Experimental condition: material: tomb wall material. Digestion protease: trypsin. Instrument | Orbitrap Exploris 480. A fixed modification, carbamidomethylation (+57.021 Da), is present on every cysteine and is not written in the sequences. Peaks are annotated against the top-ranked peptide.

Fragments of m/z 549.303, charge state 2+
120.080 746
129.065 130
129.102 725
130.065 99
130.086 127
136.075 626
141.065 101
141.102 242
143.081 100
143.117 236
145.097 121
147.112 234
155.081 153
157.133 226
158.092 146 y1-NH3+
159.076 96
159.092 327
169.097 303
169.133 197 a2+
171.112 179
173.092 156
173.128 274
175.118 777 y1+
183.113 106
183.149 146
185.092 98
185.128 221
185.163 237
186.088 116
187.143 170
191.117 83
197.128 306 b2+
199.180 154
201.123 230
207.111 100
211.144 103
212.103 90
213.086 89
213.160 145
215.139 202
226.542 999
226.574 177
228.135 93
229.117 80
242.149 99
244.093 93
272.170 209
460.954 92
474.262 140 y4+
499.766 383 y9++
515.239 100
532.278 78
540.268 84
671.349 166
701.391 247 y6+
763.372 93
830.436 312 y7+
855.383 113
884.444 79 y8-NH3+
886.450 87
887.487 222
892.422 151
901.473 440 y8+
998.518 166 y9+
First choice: VPAENLLGER (about even, 60%); VPAGDALAVER (about even, 40%)
Neutral mass: 1096.591 Da